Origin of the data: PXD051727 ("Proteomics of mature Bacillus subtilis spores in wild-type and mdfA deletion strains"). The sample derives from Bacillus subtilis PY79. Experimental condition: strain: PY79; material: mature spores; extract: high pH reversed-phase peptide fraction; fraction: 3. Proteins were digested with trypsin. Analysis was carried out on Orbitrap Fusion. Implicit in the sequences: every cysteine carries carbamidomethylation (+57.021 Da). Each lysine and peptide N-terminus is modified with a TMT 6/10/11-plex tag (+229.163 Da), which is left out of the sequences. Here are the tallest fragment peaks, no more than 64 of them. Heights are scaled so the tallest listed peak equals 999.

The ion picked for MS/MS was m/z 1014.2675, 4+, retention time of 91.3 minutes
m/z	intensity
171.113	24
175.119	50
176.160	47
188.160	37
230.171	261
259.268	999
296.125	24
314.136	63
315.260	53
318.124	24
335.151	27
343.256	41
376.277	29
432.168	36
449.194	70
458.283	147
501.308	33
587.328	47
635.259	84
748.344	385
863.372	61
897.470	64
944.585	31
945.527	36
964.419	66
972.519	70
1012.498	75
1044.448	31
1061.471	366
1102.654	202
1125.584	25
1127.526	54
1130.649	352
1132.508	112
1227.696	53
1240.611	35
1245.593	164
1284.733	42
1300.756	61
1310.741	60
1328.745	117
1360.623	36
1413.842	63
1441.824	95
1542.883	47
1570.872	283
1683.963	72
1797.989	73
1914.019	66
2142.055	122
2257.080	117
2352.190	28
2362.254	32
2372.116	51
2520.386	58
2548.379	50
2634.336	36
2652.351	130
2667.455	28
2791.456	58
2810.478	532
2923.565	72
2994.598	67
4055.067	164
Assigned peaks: 175.119: y(1) +R, 335.151: y(2) +C, 449.194: y(3) +N, 635.259: y(5) +GE, 748.344: y(6) +L, 863.372: y(7) +D, 964.419: y(8) +T, 1061.471: y(9) +P, 1132.508: y(10) +A, 1245.593: y(11) +L, 1360.623: y(12) +D, 2142.055: y(17), 2257.080: y(18) +D, 343.256: b(1) +L, 458.283: b(2) +D, 587.328: b(3) +E, 944.585: b(4) +K, 501.308: b(5)++ +G, 1130.649: b(6) +E, 1227.696: b(7) +P, 1328.745: b(8) +T, 1441.824: b(9) +L, 1570.872: b(10) +E, 1683.963: b(11) +L, 318.124: y(2)-NH3, 432.168: y(3)-NH3, 1044.448: y(9)-NH3, 1310.741: b(8)-H2O, 315.260: a(1), 1102.654: a(6), 1300.756: a(8), 1413.842: a(9), 1542.883: a(10), 171.113: int. LG, 296.125: int. PTD-H2O, 314.136: int. PTD, 230.171: intact tag
Sequence: LDEKGEPTLELNDKGGYFDLAPTDLGENCR
Reliability: 90%
Modified residues: only the fixed ones | Elemental formula: C168[13C]12H284N41[15N]3O59S | Monoisotopic mass: 4053.0610 Da | Bonds covered: 24 of 29 | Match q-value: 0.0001